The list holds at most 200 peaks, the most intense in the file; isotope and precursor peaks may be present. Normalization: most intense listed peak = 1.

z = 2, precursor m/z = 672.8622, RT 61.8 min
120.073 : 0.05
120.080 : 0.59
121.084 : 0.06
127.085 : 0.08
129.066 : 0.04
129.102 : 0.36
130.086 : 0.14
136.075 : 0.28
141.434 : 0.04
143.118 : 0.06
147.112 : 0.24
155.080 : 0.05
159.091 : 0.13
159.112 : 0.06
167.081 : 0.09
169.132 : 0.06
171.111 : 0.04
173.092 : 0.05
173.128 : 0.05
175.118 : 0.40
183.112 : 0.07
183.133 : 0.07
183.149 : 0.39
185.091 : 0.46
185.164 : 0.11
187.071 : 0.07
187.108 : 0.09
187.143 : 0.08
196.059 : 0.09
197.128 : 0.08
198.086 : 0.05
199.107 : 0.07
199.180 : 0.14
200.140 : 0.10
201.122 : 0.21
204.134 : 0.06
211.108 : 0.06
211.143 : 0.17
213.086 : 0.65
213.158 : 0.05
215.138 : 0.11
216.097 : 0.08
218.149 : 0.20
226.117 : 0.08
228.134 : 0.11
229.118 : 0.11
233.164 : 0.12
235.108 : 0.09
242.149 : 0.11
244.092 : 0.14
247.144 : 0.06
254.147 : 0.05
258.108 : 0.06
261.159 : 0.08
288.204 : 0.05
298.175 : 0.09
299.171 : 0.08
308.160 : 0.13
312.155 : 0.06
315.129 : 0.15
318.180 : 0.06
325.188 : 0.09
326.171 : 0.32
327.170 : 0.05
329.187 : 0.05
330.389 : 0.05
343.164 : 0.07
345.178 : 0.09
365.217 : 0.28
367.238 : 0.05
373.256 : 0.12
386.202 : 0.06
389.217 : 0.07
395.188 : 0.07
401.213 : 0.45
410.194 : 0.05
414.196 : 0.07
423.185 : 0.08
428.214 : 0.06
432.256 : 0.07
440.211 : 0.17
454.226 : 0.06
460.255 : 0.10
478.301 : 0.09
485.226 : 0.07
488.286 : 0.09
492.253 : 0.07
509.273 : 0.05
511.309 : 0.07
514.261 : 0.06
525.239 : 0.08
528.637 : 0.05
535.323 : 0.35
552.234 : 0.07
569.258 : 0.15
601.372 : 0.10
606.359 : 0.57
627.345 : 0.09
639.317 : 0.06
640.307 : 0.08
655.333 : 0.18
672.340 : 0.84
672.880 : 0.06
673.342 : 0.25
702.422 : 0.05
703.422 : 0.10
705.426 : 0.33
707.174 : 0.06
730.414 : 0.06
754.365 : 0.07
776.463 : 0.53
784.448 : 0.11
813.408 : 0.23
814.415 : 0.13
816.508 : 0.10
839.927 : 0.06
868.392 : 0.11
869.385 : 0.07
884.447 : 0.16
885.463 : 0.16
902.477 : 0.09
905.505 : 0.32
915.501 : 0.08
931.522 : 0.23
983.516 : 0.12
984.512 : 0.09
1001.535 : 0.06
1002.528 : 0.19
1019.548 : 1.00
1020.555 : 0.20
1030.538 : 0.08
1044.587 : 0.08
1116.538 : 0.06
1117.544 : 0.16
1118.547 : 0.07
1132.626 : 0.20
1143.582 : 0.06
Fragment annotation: 147.112 -> y(1), 218.149 -> y(2), 365.217 -> y(3), 478.301 -> y(4), 535.323 -> y(5), 606.359 -> y(6), 705.426 -> y(7), 776.463 -> y(8), 905.505 -> y(9), 1019.548 -> y(10), 1132.626 -> y(11), 213.086 -> b(2), 326.171 -> b(3), 440.211 -> b(4), 569.258 -> b(5), 129.102 -> y(1)-H2O, 130.086 -> y(1)-NH3, 200.140 -> y(2)-H2O, 201.122 -> y(2)-NH3, 1001.535 -> y(10)-H2O, 1002.528 -> y(10)-NH3, 308.160 -> b(3)-H2O, 423.185 -> b(4)-NH3, 185.091 -> a(2), 298.175 -> a(3), 129.066 -> AG internal, 143.118 -> AV-CO internal, 171.111 -> AV internal, 183.149 -> PI-CO internal, 211.143 -> PI internal, 216.097 -> NE-CO internal, 228.134 -> IN internal, 233.164 -> LF-CO internal, 242.149 -> AVA internal, 244.092 -> NE internal, 261.159 -> LF internal, 299.171 -> AVAG internal, 315.129 -> NEA internal, 318.180 -> GLF internal, 325.188 -> PIN internal, 389.217 -> AGLF internal, 414.196 -> NEAV internal, 428.214 -> INEA internal, 454.226 -> PINE internal, 120.080 -> Imm-F, 121.084 -> Imm-F 13C, 327.170 -> b(3) 13C, 1020.555 -> y(10) 13C
Match: DPINEAVAGLFAK, probability 99%
Chemical formula: C61H97N15O19 | Backbone bonds with an ion: 11 of 12
Looks chimeric with: RLEDLADAVVNDFAYM(ox)R, 3+, precursor 672.00. Ions: 175.118 -> y(1), 514.261 -> b(4), 627.345 -> b(5), 813.408 -> b(7), 884.447 -> b(8), 983.516 -> b(9)

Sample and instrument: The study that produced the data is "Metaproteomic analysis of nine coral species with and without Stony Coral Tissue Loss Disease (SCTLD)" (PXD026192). Experimental condition: organism: Dichocoenia stokesii; material: coral nubbin (tissue with skeleton). The peptides come from proteins digested with trypsin. Spectra were acquired on Orbitrap Fusion Lumos.